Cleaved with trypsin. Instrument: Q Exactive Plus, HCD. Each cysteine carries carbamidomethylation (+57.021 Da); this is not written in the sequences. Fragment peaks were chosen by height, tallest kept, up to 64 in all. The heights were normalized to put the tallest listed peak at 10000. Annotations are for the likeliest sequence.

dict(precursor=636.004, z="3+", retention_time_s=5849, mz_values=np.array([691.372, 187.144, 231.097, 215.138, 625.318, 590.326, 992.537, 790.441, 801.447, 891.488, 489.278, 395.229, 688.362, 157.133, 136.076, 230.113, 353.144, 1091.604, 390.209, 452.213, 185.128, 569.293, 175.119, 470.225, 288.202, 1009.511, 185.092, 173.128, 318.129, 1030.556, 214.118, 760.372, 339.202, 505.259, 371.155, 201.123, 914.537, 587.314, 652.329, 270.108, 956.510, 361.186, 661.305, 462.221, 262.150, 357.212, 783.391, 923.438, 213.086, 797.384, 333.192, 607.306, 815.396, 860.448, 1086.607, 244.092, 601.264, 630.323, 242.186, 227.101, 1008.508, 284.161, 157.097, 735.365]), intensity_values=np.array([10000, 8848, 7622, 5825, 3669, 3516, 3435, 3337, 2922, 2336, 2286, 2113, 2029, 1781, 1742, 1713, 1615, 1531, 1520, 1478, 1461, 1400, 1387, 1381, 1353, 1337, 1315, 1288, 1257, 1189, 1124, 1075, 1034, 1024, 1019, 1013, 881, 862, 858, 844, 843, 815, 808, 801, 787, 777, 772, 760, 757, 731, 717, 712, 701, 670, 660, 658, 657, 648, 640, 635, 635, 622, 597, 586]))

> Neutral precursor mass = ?
The calculation (m/z − 1.00728) × 3 returns 1904.990 Da.

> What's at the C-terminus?
Arginine, written R.

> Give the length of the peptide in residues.
18 residues long.

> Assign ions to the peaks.
- 175.119: y1
- 262.150: y2
- 390.209: y3
- 489.278: y4
- 590.326: y5
- 691.372: y6
- 790.441: y7
- 891.488: y8
- 992.537: y9
- 1091.604: y10
- 215.138: b2
- 815.396: b8
- 797.384: b8-H2O
- 187.144: a2
- 630.323: precursor-NH3(3+)
- 173.128: internal TV-CO
- 185.092: internal PD-CO
- 201.123: internal TV
- 213.086: internal PD
- 270.108: internal PDG
- 357.212: internal GTVV
- 371.155: internal PDGT
- 470.225: internal PDGTV
- 569.293: internal PDGTVV

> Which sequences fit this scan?
TIMPDGTVVTTVTTVQSR
Conf.: confident